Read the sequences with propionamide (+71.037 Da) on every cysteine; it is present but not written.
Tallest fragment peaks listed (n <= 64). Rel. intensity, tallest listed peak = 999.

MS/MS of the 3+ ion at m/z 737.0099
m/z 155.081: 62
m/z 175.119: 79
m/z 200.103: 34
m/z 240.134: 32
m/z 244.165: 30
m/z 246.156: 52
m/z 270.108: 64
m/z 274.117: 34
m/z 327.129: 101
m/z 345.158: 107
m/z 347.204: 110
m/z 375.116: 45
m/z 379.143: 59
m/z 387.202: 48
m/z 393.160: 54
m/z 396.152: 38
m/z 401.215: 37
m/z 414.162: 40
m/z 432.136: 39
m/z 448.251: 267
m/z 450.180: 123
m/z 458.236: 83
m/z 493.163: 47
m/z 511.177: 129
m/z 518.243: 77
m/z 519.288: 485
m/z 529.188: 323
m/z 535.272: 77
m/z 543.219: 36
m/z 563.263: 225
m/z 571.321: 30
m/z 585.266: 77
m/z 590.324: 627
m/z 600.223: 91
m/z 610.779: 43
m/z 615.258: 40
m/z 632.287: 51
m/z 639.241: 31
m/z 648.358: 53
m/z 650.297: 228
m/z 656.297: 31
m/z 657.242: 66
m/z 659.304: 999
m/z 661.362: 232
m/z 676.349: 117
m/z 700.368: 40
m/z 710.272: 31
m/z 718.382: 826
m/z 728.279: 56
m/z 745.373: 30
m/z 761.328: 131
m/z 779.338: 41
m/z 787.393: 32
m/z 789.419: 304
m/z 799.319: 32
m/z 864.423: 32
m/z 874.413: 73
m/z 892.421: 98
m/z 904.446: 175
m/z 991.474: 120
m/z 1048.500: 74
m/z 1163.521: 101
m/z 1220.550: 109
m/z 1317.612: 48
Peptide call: IGCFALSEPGN[Deamidated]GSDAGAAATTAR (confidence 0.98)
PTMs: deamidation on N11
Molecular formula: C91H145N27O35S
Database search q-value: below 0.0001
Organism: Bos taurus
Neutral mass: 2208.008 Da
Residues whose order the peaks leave open: I1-C3, F4-A5, S7-E8
Interpreted peaks:
m/z 155.081: 62 [int PG]
m/z 175.119: 79 [y1]
m/z 200.103: 34 [int AGA]
m/z 240.134: 32 [?]
m/z 244.165: 30 [?]
m/z 246.156: 52 [y2]
m/z 270.108: 64 [int PGN[Deamidated]]
m/z 274.117: 34 [?]
m/z 327.129: 101 [int PGN[Deamidated]G]
m/z 345.158: 107 [b3]
m/z 347.204: 110 [y3]
m/z 375.116: 45 [int N[Deamidated]GSD]
m/z 379.143: 59 [int GCF]
m/z 387.202: 48 [?]
m/z 393.160: 54 [int CFA]
m/z 396.152: 38 [?]
m/z 401.215: 37 [?]
m/z 414.162: 40 [int PGN[Deamidated]GS]
m/z 432.136: 39 [?]
m/z 448.251: 267 [y4]
m/z 450.180: 123 [int GCFA]
m/z 458.236: 83 [?]
m/z 493.163: 47 [?]
m/z 511.177: 129 [?]
m/z 518.243: 77 [?]
m/z 519.288: 485 [y5]
m/z 529.188: 323 [int PGN[Deamidated]GSD]
m/z 535.272: 77 [a5]
m/z 543.219: 36 [?]
m/z 563.263: 225 [b5]
m/z 571.321: 30 [?]
m/z 585.266: 77 [?]
m/z 590.324: 627 [y6]
m/z 600.223: 91 [?]
m/z 610.779: 43 [y14 2+]
m/z 615.258: 40 [?]
m/z 632.287: 51 [?]
m/z 639.241: 31 [?]
m/z 648.358: 53 [?]
m/z 650.297: 228 [y15-H2O 2+]
m/z 656.297: 31 [?]
m/z 657.242: 66 [?]
m/z 659.304: 999 [y15 2+]
m/z 661.362: 232 [y7]
m/z 676.349: 117 [b6]
m/z 700.368: 40 [y8-H2O]
m/z 710.272: 31 [?]
m/z 718.382: 826 [y8]
m/z 728.279: 56 [?]
m/z 745.373: 30 [b7-H2O]
m/z 761.328: 131 [?]
m/z 779.338: 41 [?]
m/z 787.393: 32 [?]
m/z 789.419: 304 [y9]
m/z 799.319: 32 [?]
m/z 864.423: 32 [a8]
m/z 874.413: 73 [b8-H2O]
m/z 892.421: 98 [b8]
m/z 904.446: 175 [y10]
m/z 991.474: 120 [y11]
m/z 1048.500: 74 [y12]
m/z 1163.521: 101 [y13]
m/z 1220.550: 109 [y14]
m/z 1317.612: 48 [y15]

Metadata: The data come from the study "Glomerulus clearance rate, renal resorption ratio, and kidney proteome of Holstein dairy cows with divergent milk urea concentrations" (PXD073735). The biological source of the sample is Bos taurus. Recorded for this sample: strain: German Holstein; material: kidney cortex and medulla; medium: total mixed ration, 15% crude protein. Peptides were produced with trypsin as the protease. Acquisition was done on Q Exactive HF.